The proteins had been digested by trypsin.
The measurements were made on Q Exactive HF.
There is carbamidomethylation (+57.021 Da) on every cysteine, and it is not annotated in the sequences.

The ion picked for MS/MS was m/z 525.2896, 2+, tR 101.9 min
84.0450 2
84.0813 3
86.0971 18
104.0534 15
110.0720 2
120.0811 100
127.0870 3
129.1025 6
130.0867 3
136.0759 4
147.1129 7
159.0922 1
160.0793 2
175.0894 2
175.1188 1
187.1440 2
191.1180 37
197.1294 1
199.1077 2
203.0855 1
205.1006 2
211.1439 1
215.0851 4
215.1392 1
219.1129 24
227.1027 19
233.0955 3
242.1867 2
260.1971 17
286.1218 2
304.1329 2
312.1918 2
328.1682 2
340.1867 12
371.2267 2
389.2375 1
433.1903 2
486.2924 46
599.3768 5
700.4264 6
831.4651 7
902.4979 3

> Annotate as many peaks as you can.
ion	m/z
y1	147.11
y2	260.20
y3	389.24
y4	486.29
y5	599.38
y6	700.43
y7	831.47
y8	902.50
b2	219.11
y1-H2O	129.10
y1-NH3	130.09
y2-H2O	242.19
y3-H2O	371.23
b4-H2O	433.19
a2	191.12
internal-AM-CO	175.09
internal-TI-CO	187.14
internal-TI-H2O	197.13
internal-PE-CO	199.11
internal-AM	203.09
internal-MT-CO	205.10
internal-IP	211.14
internal-MT-H2O	215.09
internal-TI	215.14
internal-PE	227.10
internal-MT	233.10
internal-AMT-H2O	286.12
internal-AMT	304.13
internal-TIP	312.19
internal-IPE	340.19
immonium E-H2O	84.05
immonium K-NH3	84.08
immonium L/I	86.10
immonium M	104.05
immonium F	120.08

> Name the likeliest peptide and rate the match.
1. FAMTIPEIK | 0.99

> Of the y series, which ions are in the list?
y1, y2, y3, y4, y5, y6, y7 and y8.

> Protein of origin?
glycerophosphodiester phosphodiesterase (LOC100792750, I1M6K6), residues 420 to 428; it is shared, with other genes numbering 1.

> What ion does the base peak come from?
The m/z 120.0811 peak is immonium F, meaning the immonium ion of phenylalanine.

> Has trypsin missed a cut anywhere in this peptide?
No missed cleavages.